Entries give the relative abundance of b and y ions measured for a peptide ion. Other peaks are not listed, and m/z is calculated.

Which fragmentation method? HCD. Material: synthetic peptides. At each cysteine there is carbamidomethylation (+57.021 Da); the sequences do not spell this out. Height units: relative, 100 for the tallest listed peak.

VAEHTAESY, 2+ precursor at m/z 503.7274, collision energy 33
171.1128=7.0 "b2"
182.0812=100.0 "y1"
269.1132=52.0 "y2"
437.2143=15.0 "b4"
538.2620=18.0 "b5"
609.2991=19.0 "b6"
707.2995=2.0 "y6"
738.3417=38.0 "b7"
825.3737=17.0 "b8"
907.3792=8.0 "y8"

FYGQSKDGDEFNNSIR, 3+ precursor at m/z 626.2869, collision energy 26
175.1190=4.0 "y1"
311.1390=14.0 "b2"
368.1605=1.0 "b3"
375.2350=3.0 "y3"
375.6983=1.0 "y6++"
489.2780=6.0 "y4"
603.3209=11.0 "y5"
647.8047=3.0 "y11++"
691.3207=13.0 "y12++"
750.3893=7.0 "y6"
755.3500=3.0 "y13++"
783.8608=100.0 "y14++"
865.3925=26.0 "y15++"
879.4319=5.0 "y7"
998.4214=1.0 "b9"
1127.4640=4.0 "b10"
1166.5072=3.0 "y10"

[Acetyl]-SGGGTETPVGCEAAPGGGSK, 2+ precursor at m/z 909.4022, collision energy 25
147.1128=2.0 "y1"
234.1448=2.0 "y2"
244.0928=3.0 "b3"
291.1663=2.0 "y3"
301.1143=5.0 "b4"
348.1878=2.0 "y4"
402.1619=12.0 "b5"
405.2092=2.0 "y5"
502.2620=100.0 "y6"
531.2045=10.0 "b6"
573.2991=16.0 "y7"
593.7797=18.0 "y13++"
632.2522=27.0 "b7"
644.3035=16.0 "y14++"
729.3050=1.0 "b8"
759.3486=1.0 "y16++"
773.3788=5.0 "y9"
828.3734=4.0 "b9"
844.8809=4.0 "y19++"
885.3948=1.0 "b10"
933.4095=4.0 "y10"
990.4309=26.0 "y11"
1045.4255=1.0 "b11"
1089.4994=2.0 "y12"
1186.5521=61.0 "y13"
1245.5052=3.0 "b13"
1287.5997=16.0 "y14"
1316.5424=3.0 "b14"
1416.6423=3.0 "y15"

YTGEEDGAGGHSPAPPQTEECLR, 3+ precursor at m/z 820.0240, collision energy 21
265.1183=20.8 "b2"
451.1823=4.2 "b4"
565.2690=100.0 "y9++"
581.2258=4.2 "b12++"
649.3139=8.3 "y11++"
665.2708=12.5 "b14++"
713.7971=8.3 "b15++"
818.3808=12.5 "y15++"
882.4101=12.5 "y17++"
939.9236=8.3 "y18++"
1004.4449=12.5 "y19++"
1032.4779=8.3 "y8"
1097.4769=33.3 "y21++"
1129.5306=8.3 "y9"
1148.0007=4.2 "y22++"
1329.5342=16.7 "b14"

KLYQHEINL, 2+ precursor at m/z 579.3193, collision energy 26
132.1019=8.0 "y1"
242.1863=9.0 "b2"
246.1448=51.0 "y2"
359.2289=6.0 "y3"
400.2085=28.0 "b6++"
456.7505=34.0 "b7++"
513.7720=100.0 "b8++"
625.3304=15.0 "y5"
670.3671=16.0 "b5"
753.3890=7.0 "y6"
799.4097=36.0 "b6"
912.4938=71.0 "b7"
916.4523=21.0 "y7"
1026.5367=11.0 "b8"
1029.5364=12.0 "y8"